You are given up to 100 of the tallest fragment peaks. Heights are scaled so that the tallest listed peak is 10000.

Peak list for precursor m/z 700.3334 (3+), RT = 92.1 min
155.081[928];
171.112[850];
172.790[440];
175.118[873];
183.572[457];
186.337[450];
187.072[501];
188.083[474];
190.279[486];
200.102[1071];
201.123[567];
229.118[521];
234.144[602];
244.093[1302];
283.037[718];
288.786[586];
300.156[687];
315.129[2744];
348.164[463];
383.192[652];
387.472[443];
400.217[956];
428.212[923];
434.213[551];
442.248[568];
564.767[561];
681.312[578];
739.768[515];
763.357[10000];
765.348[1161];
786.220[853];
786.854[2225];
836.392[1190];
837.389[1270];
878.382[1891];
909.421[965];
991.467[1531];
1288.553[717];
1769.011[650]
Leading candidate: AGADIVGINC(cam)HLDPMTC(cam)VR
Match confidence: very high, 99%
Mods: carbamidomethylation on C10 and carbamidomethylation on C17
Molecular formula: C86H143N27O28S3
Theoretical neutral mass: 2097.9758 Da
Cleavages seen: 11 of 18
Residues whose order the peaks leave open: A1-A3, G7-N9, P14-T16, C17-V18
Assignments:
171.112	internal GI
175.118	y1
187.072	internal AD
200.102	b3
201.123	internal DI-CO
229.118	internal DI
244.093	internal GAD
300.156	internal ADI
315.129	b4
400.217	a5
428.212	b5
434.213	y3
564.767	y9^2
763.357	y6
786.854	y13^2
836.392	y14^2
878.382	y7
991.467	y8
1288.553	y10

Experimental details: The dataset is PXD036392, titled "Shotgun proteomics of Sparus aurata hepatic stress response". Sampled organism(s): Sparus aurata. Liver proteins extracted in urea/thiourea/CHAPS, cleaned up, SP3 digestion with Trypsin/LysC; 500 ng peptides on nanoLC (50 cm C18 EASY-Spray) coupled to Q Exactive, positive-mode DDA top-10 HCD, label-free. Sample conditions: material: liver; trial: net handling; time: 45 days. Protease for the digest: trypsin. Run on Q Exactive.